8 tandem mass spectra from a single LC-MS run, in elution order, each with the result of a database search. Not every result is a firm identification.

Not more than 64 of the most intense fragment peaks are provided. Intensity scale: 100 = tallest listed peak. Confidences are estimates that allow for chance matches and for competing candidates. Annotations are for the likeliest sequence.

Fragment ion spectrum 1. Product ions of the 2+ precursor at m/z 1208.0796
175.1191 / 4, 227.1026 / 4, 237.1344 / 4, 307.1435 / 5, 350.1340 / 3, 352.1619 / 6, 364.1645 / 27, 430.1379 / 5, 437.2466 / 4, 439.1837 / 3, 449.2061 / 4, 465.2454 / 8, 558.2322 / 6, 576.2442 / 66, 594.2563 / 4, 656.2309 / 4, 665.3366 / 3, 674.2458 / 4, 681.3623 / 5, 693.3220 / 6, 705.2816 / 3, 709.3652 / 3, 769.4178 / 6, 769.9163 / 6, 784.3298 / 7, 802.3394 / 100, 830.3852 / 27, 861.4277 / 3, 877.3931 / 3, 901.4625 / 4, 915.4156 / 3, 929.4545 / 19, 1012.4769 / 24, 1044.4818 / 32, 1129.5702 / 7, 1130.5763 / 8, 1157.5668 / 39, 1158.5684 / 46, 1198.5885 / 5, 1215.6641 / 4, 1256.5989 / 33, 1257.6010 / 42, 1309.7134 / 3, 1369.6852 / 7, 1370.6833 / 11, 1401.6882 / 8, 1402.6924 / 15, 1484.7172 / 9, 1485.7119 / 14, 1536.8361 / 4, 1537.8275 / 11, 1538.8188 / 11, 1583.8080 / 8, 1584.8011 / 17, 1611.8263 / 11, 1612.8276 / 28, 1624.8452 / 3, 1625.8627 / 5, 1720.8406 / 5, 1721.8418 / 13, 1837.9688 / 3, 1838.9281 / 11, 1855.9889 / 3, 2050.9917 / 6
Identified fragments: 307.1435 -> y2, 364.1645 -> y3, 576.2442 -> y5, 705.2816 -> y6, 802.3394 -> y7, 915.4156 -> y8, 1012.4769 -> y9, 1256.5989 -> y11, 1369.6852 -> y12, 1484.7172 -> y13, 1720.8406 -> y15, 449.2061 -> b4, 693.3220 -> b6, 830.3852 -> b7, 929.4545 -> b8, 1044.4818 -> b9, 1157.5668 -> b10, 1401.6882 -> b12, 1611.8263 -> b14, 558.2322 -> y5-H2O, 784.3298 -> y7-H2O, 665.3366 -> a6, 901.4625 -> a8, 1129.5702 -> a10, 227.1026 -> int PE, 237.1344 -> int HV, 350.1340 -> int YGE, 352.1619 -> int HVD, 430.1379 -> int PDGC[Carbamidomethyl], 439.1837 -> int PEPD, 465.2454 -> int LHVD, 656.2309 -> int PEPDGC[Carbamidomethyl], 681.3623 -> int PFPIPE, 1130.5763 -> a10 13C, 1158.5684 -> b10 13C, 1257.6010 -> y11 13C, 1370.6833 -> y12 13C, 1402.6924 -> b12 13C, 1485.7119 -> y13 13C, 1612.8276 -> b14 13C, 1721.8418 -> y15 13C
Peptide candidates:
* VYGEMLHVDIPFPIPEPDGC[Carbamidomethyl]K with an M+2 precursor - 99%

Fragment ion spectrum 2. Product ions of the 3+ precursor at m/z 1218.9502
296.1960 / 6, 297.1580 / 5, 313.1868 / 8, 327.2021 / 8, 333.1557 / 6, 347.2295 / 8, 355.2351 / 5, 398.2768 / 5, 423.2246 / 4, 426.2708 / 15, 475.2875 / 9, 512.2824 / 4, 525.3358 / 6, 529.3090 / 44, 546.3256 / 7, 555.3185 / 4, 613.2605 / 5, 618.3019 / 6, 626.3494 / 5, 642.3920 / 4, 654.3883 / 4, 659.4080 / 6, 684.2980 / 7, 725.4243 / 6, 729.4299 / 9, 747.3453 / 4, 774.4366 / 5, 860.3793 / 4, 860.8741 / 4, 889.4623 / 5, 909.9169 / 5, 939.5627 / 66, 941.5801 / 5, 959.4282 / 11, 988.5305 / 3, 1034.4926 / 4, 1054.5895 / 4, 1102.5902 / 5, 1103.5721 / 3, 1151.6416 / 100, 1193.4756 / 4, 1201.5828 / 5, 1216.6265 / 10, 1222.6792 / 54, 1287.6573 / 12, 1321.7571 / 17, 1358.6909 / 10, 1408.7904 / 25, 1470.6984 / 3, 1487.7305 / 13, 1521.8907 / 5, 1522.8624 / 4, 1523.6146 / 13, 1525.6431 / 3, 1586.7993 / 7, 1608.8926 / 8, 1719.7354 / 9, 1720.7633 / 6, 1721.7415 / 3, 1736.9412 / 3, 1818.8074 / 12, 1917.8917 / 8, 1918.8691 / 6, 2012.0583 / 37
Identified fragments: 529.3090 -> y5, 642.3920 -> y6, 729.4299 -> y7, 939.5627 -> y9, 1054.5895 -> y10, 1151.6416 -> y11, 1222.6792 -> y12, 1321.7571 -> y13, 1408.7904 -> y14, 1521.8907 -> y15, 1608.8926 -> y16, 1736.9412 -> y17, 618.3019 -> b6, 747.3453 -> b7, 1193.4756 -> b11, 1523.6146 -> b14, 1719.7354 -> b16, 860.3793 -> b16++, 1818.8074 -> b17, 909.9169 -> b17++, 1917.8917 -> b18, 959.4282 -> b18++, 512.2824 -> y5-NH3, 313.1868 -> y6-NH3++, 296.1960 -> int PVV, 327.2021 -> int VVQ, 333.1557 -> int GGFA, 423.2246 -> int PDPI, 426.2708 -> int VVVQ, 860.8741 -> b16++ 13C
Peptide candidates:
* VGGFAWENC[Carbamidomethyl]GDKSDPVVVQSLSVAPDPISIPGSLR with an M+1 precursor - 99%

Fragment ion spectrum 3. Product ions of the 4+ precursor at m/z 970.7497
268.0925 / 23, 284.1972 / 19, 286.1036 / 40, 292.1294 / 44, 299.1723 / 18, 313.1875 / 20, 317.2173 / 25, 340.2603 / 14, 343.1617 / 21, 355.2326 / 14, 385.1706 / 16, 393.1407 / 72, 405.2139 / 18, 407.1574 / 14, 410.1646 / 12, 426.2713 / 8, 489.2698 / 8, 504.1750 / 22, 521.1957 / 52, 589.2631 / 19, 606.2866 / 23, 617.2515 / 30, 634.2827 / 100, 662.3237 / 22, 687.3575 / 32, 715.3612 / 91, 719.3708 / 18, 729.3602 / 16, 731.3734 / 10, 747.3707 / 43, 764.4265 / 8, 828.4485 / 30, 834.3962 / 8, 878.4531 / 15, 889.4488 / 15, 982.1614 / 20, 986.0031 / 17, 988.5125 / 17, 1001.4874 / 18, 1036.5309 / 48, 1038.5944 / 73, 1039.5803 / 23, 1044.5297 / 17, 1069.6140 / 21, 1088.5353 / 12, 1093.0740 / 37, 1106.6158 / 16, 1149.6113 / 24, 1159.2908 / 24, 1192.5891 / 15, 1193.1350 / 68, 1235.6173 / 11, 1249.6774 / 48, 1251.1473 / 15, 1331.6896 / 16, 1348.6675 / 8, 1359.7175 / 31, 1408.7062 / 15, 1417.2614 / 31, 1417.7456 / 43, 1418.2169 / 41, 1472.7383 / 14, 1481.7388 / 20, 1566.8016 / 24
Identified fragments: 317.2173 -> y3, 489.2698 -> y5, 715.3612 -> y7, 828.4485 -> y8, 1069.6140 -> y10, 986.0031 -> y18++, 1036.5309 -> y19++, 1093.0740 -> y20++, 1149.6113 -> y21++, 1193.1350 -> y22++, 1249.6774 -> y23++, 1359.7175 -> y25++, 1044.5297 -> y29+++, 393.1407 -> b3, 521.1957 -> b4, 634.2827 -> b5, 747.3707 -> b6, 1408.7062 -> y26-NH3++, 1472.7383 -> y27-NH3++, 504.1750 -> b4-NH3, 617.2515 -> b5-NH3, 729.3602 -> b6-H2O, 606.2866 -> a5, 719.3708 -> a6, 284.1972 -> int LIG, 292.1294 -> int YQ, 299.1723 -> int GIQ, 343.1617 -> int GDLG, 355.2326 -> int QLI, 405.2139 -> int YQL, 407.1574 -> int DYQ
Peptide candidates:
* NDYQLIGIQDGYLSLLTESGEVREDLKLPEGDLGK with an M+2 precursor - 75%
* NDYQLIGIQ[Deamidated]DGYLSLLTESGEVREDLKLPEGDLGK with an M+1 precursor - 15%

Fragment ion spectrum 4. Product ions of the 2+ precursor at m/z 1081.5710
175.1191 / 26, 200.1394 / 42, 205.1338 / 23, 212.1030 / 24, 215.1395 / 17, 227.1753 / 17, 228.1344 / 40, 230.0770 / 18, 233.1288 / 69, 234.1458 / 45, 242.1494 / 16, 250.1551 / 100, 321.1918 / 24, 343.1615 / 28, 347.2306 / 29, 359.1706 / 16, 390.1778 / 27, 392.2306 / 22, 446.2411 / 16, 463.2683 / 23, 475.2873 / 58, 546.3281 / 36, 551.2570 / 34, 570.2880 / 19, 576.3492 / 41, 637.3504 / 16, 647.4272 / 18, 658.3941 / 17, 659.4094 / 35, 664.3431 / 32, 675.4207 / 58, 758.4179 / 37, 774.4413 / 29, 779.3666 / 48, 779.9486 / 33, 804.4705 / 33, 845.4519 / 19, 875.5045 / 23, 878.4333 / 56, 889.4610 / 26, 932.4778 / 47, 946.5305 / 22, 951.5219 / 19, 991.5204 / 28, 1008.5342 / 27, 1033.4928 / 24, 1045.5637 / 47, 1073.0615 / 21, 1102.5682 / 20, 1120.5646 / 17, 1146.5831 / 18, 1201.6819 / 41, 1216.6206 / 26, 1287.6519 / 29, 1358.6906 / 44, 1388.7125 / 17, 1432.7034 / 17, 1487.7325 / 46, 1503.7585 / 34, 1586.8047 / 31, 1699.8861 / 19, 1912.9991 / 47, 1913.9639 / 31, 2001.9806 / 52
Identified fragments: no ion series assigned
Peptide candidates: not identified

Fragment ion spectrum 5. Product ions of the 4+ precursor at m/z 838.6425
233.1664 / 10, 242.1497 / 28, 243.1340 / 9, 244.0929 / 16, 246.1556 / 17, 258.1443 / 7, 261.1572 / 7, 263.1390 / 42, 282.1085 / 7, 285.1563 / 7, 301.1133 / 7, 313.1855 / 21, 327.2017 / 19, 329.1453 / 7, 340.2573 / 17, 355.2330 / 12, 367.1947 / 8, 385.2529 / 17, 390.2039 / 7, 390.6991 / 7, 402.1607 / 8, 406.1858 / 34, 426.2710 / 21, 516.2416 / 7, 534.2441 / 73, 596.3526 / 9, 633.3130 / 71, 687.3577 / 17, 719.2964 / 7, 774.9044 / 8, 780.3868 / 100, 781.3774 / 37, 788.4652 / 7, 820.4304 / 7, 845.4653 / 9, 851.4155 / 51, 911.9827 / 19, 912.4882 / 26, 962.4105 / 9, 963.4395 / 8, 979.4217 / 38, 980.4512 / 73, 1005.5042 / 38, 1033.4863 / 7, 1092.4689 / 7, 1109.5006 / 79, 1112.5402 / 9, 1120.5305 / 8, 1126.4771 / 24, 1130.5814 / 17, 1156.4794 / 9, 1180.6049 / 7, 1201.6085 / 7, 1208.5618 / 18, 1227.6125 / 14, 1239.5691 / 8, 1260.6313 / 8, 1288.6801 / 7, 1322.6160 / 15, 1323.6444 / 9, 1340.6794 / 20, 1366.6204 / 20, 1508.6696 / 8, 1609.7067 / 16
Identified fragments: 246.1556 -> y2, 406.1858 -> y3, 534.2441 -> y4, 633.3130 -> y5, 780.3868 -> y6, 390.6991 -> y6++, 851.4155 -> y7, 980.4512 -> y8, 1109.5006 -> y9, 1208.5618 -> y10, 1322.6160 -> y11, 1508.6696 -> y13, 1609.7067 -> y14, 1112.5402 -> y20++, 719.2964 -> b6, 979.4217 -> b8, 1126.4771 -> b9, 1239.5691 -> b10, 963.4395 -> y8-NH3, 1092.4689 -> y9-NH3, 962.4105 -> b8-NH3, 233.1664 -> int FL-CO, 243.1340 -> int EL, 244.0929 -> int EN, 261.1572 -> int FL, 301.1133 -> int GEN, 329.1453 -> int AQE, 390.2039 -> int FLE, 402.1607 -> int TGEN
Peptide candidates:
* FAQENELM[Oxidation]FLETSALTGENVEEAFVQC[Carbamidomethyl]AR with an M+2 precursor - 99%

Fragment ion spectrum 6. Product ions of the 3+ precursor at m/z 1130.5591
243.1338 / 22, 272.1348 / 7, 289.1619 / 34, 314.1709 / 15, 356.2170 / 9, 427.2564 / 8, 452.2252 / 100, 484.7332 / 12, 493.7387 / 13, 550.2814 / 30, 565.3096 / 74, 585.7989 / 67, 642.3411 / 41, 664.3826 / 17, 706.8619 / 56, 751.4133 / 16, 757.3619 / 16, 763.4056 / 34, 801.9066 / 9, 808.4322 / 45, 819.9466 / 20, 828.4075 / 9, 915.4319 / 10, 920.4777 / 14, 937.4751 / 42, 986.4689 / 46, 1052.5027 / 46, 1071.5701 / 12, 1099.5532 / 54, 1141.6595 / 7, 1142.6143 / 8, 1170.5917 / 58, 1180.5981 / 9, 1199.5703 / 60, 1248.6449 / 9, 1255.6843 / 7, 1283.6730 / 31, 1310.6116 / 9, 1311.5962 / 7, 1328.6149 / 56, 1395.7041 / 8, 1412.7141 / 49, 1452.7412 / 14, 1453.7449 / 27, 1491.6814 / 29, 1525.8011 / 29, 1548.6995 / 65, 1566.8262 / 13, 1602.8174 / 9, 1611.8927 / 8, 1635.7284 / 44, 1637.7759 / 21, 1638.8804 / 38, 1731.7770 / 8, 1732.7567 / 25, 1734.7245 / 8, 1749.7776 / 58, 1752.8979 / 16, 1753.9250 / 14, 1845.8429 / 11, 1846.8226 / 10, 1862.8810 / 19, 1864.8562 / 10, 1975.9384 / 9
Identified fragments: 289.1619 -> y2, 452.2252 -> y3, 565.3096 -> y4, 664.3826 -> y5, 751.4133 -> y6, 808.4322 -> y7, 937.4751 -> y8, 1052.5027 -> y9, 1199.5703 -> y10, 1328.6149 -> y11, 1491.6814 -> y12, 1548.6995 -> y13, 1635.7284 -> y14, 1749.7776 -> y15, 1975.9384 -> y17, 642.3411 -> b6, 757.3619 -> b7, 828.4075 -> b8, 915.4319 -> b9, 986.4689 -> b10, 493.7387 -> b10++, 1099.5532 -> b11, 550.2814 -> b11++, 1170.5917 -> b12, 585.7989 -> b12++, 1283.6730 -> b13, 1412.7141 -> b14, 706.8619 -> b14++, 1525.8011 -> b15, 763.4056 -> b15++, 1638.8804 -> b16, 819.9466 -> b16++, 920.4777 -> b18++, 272.1348 -> y2-NH3, 1310.6116 -> y11-H2O, 1311.5962 -> y11-NH3, 1731.7770 -> y15-H2O, 1732.7567 -> y15-NH3, 1845.8429 -> y16-NH3, 484.7332 -> b10-H2O++, 1255.6843 -> a13, 243.1338 -> int LE, 314.1709 -> int ALE, 356.2170 -> int LEL, 427.2564 -> int IALE
Peptide candidates:
* RPPSFGDASAIALELLNSGYEFDEGSVIYNR with an M+2 precursor - 99%

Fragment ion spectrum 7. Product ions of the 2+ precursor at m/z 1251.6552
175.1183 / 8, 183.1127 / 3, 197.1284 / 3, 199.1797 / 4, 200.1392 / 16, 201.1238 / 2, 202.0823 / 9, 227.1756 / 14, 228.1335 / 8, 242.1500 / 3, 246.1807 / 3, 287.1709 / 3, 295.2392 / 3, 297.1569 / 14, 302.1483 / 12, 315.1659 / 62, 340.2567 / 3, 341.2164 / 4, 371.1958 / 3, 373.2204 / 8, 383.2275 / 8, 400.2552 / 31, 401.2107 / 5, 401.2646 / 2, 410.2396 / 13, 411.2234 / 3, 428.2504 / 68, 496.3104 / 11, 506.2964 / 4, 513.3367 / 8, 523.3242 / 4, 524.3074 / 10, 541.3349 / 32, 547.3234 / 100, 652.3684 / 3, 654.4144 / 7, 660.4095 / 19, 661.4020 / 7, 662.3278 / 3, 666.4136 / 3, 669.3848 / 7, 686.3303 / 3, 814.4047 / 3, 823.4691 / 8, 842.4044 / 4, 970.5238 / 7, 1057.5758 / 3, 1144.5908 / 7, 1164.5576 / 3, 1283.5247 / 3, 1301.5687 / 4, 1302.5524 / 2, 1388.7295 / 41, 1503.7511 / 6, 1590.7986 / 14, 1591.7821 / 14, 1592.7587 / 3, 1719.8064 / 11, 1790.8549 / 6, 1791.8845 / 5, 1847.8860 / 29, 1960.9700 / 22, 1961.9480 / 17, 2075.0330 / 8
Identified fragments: 246.1807 -> y2, 547.3234 -> y5, 660.4095 -> y6, 823.4691 -> y7, 970.5238 -> y8, 1057.5758 -> y9, 1144.5908 -> y10, 1388.7295 -> y12, 1503.7511 -> y13, 1590.7986 -> y14, 1719.8064 -> y15, 1790.8549 -> y16, 1847.8860 -> y17, 1960.9700 -> y18, 201.1238 -> b2, 315.1659 -> b3, 428.2504 -> b4, 541.3349 -> b5, 654.4144 -> b6, 183.1127 -> b2-H2O, 297.1569 -> b3-H2O, 410.2396 -> b4-H2O, 411.2234 -> b4-NH3, 523.3242 -> b5-H2O, 524.3074 -> b5-NH3, 287.1709 -> a3, 400.2552 -> a4, 513.3367 -> a5, 199.1797 -> int II-CO, 200.1392 -> int NI-CO, 202.0823 -> int SN, 227.1756 -> int II, 228.1335 -> int NI, 242.1500 -> int LGA, 302.1483 -> int PGF, 340.2567 -> int IIL, 341.2164 -> int NII
Peptide candidates:
* ISNIILGAESDPFSSFYLPGFVK with an M+1 precursor - 99%

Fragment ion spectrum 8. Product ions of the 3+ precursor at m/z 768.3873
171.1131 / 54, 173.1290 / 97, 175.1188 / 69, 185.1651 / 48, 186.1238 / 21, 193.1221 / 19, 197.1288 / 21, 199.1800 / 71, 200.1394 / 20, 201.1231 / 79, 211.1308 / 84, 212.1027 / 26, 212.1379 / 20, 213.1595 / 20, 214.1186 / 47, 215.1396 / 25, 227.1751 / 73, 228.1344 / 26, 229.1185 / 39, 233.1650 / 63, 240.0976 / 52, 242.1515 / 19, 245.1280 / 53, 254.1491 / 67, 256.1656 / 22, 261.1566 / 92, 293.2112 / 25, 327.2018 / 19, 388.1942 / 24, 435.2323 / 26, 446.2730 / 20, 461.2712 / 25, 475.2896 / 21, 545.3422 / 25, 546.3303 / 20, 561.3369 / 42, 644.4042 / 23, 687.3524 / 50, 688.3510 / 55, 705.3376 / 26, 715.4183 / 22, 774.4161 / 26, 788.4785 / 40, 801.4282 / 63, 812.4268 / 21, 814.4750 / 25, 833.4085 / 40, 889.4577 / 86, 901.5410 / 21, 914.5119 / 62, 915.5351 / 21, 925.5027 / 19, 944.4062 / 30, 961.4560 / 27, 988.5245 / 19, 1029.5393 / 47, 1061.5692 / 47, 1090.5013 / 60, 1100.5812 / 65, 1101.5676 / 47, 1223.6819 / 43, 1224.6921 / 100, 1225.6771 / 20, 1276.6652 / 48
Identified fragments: 261.1566 -> y2, 461.2712 -> y4, 705.3376 -> y6, 833.4085 -> y7, 961.4560 -> y8, 1090.5013 -> y9, 256.1656 -> b2, 688.3510 -> b6, 801.4282 -> b7, 914.5119 -> b8, 1029.5393 -> b9, 1100.5812 -> b10
Peptide candidates:
* [Delta:H(2)C(2)]-KTPMGFILDALEQQEDSINK - 55%
* something else - 45%

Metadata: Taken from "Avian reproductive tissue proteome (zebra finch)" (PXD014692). The specimen is from Taeniopygia guttata. The study characterises the germline-restricted chromosome (GRC) of the zebra finch and tests whether GRC-linked gene paralogs are translated. Testes from seven males and ovaries from two females were analysed by gel-fractionated shotgun proteomics, searching for peptides specific to GRC-linked versus autosomal paralogs. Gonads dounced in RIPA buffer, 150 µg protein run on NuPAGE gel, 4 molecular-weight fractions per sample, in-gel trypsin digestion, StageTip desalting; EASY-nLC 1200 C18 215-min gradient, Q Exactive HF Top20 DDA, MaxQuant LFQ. Sample conditions: run type: fraction series; extract: RIPA buffer protein extract, SDS-PAGE in-gel tryptic digest. Peptides were generated by digestion with trypsin. Fragmentation technique: HCD.